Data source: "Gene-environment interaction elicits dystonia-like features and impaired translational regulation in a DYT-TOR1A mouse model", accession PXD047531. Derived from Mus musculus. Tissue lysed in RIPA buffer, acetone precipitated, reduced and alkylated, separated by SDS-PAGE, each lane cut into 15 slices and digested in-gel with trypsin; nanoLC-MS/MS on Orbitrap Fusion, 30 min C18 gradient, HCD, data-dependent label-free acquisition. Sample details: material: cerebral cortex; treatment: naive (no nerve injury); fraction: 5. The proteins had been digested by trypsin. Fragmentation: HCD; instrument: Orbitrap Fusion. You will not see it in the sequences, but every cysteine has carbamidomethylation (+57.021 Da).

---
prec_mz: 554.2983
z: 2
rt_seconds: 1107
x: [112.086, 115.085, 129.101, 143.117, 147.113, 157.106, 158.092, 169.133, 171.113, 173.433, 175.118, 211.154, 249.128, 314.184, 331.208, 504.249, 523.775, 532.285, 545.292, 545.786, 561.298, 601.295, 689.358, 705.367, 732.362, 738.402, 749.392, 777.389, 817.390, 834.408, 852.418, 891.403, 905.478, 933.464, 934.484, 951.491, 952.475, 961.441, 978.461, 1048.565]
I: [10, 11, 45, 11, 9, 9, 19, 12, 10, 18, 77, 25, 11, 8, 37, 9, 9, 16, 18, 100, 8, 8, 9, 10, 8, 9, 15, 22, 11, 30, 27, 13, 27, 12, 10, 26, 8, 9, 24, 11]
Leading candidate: RVYQTEGVR - firm
Mods: none
Elemental formula: C47H78N16O15
Calculated monoisotopic mass: 1106.5833 Da
Bonds covered: 7 of 8
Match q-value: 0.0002
Protein's organism: Mus musculus
Observed mass: 1106.582 Da
Order not shown by the fragments: T5-E6
Marked peaks: 175.118 is y1+ +R, 331.208 is y3+ +GV, 561.298 is y5+ +TE, 689.358 is y6+ +Q, 852.418 is y7+ +Y, 951.491 is y8+ +V, 777.389 is b6+, 834.408 is b7+ +G, 933.464 is b8+ +V, 158.092 is y1-NH3+, 314.184 is y3-NH3+, 817.390 is b7-NH3+, 749.392 is a6+, 905.478 is a8+, 545.292 is p-H2O++, 545.786 is p-NH3++, 112.086 is imm. R-NH3